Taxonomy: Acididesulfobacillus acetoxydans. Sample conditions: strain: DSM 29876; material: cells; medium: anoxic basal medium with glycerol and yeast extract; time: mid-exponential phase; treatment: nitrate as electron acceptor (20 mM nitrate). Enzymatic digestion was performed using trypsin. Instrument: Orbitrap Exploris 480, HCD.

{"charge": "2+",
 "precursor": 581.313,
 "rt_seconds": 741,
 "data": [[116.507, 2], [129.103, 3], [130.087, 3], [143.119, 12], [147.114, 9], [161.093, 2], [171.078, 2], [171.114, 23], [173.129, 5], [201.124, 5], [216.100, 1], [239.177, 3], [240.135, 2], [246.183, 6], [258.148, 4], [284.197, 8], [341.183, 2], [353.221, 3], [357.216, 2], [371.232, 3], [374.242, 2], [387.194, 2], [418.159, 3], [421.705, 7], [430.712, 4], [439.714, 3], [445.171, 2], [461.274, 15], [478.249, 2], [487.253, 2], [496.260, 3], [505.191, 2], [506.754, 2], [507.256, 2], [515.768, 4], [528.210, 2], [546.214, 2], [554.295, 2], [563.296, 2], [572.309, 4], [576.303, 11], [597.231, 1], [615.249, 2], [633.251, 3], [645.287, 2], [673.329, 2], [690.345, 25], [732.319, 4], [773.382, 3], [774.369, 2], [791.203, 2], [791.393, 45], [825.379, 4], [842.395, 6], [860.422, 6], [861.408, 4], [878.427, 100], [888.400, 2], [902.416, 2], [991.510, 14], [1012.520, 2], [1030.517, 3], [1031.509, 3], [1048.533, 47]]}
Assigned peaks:
y(1)-H2O: 129.103
y(1)-NH3: 130.087
a(2): 143.119
y(1): 147.114
b(2): 171.114
int. LS-CO: 173.129
int. LS: 201.124
int. TN: 216.100
int. GLS-H2O: 240.135
y(2): 246.183
int. GLS: 258.148
b(3): 284.197
b(4)-H2O: 353.221
y(3)-NH3: 357.216
b(4): 371.232
y(3): 374.242
y(7)-H2O++: 387.194
int. STND: 418.159
y(8)-H2O++: 430.712
y(8)++: 439.714
int. NDSQ: 445.171
y(4): 461.274
y(9)-H2O++: 487.253
y(9)++: 496.260
y(10)-H2O++: 515.768
p-H2O++: 572.309
y(5): 576.303
y(6): 690.345
y(7)-H2O: 773.382
y(7)-NH3: 774.369
y(7): 791.393
y(8)-H2O: 860.422
y(8)-NH3: 861.408
y(8): 878.427
y(9): 991.510
y(10)-H2O: 1030.517
y(10)-NH3: 1031.509
y(10): 1048.533
First choice: LGLSTNDSQVK (0.99)
Mods: none
Chemical formula: C48H84N14O19
Calculated mass: 1160.6037 Da
Matched intensity: 86%
Backbone bonds with an ion: 10 of 10
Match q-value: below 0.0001